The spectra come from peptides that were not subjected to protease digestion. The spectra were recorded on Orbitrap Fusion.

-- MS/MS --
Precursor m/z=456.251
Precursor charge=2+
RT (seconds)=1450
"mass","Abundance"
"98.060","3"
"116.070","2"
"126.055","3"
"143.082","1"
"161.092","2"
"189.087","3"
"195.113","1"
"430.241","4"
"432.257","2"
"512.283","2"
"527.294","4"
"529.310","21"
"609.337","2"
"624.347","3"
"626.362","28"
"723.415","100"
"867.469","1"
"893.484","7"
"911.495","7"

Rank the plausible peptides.
STPPPGTRV
Reliability: near certain

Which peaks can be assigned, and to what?
161.092 a2, 189.087 b2, 195.113 internal PP, 432.257 y4, 512.283 y5-17, 529.310 y5, 609.337 y6-17, 626.362 y6, 723.415 y7, 911.495 prec